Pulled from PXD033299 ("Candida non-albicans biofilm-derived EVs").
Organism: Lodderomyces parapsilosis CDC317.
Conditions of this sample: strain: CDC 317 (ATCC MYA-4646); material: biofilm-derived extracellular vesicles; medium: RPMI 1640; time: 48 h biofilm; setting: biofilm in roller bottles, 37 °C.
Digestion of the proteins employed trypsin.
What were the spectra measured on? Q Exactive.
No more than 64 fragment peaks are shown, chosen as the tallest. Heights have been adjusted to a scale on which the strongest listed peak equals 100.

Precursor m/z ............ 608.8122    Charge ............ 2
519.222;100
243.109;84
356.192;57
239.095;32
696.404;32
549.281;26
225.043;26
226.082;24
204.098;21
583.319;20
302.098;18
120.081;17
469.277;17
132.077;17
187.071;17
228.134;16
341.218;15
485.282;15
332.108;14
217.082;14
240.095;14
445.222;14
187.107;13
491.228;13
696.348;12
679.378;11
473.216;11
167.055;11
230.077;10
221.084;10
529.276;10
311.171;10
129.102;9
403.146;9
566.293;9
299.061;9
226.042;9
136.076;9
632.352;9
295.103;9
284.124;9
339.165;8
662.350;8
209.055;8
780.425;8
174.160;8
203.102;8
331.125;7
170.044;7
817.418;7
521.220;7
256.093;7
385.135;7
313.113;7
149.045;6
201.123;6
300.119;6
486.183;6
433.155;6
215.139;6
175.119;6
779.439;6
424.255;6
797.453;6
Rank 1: NQILNLTTDNA, probability 99%
PTMs: none; Calculated monoisotopic mass: 1215.6095 Da; Intensity explained: 40%; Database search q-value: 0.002; Protein's organism: Homo sapiens; Measured neutral mass: 1215.610 Da; Cleavage: one end was not made by the enzyme; Order not fixed by the main ion series: N1-Q2, T8-D9, N10-A11
Peak annotations:
243.109 → b2+
356.192 → b3+
696.404 → b6+
226.082 → b2-NH3+
204.098 → y2+
583.319 → b5+
302.098 → y3-NH3+
469.277 → b4+
187.071 → y2-NH3+
341.218 → internal-ILN
679.378 → b6-NH3+
403.146 → y4-NH3+
566.293 → b5-NH3+
339.165 → b3-NH3+
780.425 → b7-NH3+
331.125 → internal-TDN
521.220 → y5+
313.113 → internal-TDN-H2O
779.439 → b7-H2O+
797.453 → b7+